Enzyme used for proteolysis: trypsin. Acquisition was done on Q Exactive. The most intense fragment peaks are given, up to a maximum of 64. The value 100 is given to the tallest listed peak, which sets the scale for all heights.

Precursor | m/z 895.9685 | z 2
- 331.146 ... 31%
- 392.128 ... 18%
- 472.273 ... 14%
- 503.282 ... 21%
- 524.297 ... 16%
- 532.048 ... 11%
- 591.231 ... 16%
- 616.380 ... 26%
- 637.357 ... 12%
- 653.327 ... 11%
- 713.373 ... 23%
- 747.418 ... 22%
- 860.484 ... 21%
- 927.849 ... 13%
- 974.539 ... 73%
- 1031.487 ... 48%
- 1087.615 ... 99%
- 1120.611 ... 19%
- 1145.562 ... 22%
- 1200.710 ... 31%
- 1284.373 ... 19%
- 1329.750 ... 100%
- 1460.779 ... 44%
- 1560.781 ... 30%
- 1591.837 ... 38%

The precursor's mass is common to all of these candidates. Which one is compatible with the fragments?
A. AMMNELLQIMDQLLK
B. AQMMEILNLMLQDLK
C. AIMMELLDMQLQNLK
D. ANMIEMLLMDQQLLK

B, i.e. AQMMEILNLMLQDLK.

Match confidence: very high
Peak annotations: y11+ 1329.750, y9+ 1087.615, y8+ 974.539, y12+ 1460.779, y13+ 1591.837, b3+ 331.146, y10+ 1200.710, y6+ 747.418, y7+ 860.484, y4+ 503.282, b5+ 591.231